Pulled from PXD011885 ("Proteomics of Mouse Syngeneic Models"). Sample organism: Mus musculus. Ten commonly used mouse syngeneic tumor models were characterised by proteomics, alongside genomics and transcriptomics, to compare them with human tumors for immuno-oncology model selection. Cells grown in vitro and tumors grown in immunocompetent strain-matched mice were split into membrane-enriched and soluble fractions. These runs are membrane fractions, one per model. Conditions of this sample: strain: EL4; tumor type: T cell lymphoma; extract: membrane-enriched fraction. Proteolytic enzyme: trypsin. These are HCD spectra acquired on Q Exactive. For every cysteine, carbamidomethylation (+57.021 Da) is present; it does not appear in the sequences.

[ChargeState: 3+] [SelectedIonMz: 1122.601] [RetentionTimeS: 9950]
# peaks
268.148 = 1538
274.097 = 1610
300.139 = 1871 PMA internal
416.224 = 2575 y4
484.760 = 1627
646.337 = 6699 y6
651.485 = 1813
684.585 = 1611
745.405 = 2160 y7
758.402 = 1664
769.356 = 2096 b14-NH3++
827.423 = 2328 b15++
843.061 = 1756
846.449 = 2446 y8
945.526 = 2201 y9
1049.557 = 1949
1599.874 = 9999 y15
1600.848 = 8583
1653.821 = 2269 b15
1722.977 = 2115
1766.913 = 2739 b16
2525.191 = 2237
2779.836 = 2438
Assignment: VNLIGEHTDYNQGLVLPMALELVTVMVGSPR
ID confidence: 0.60
Other possibilities: another sequence or form (prob. 0.40)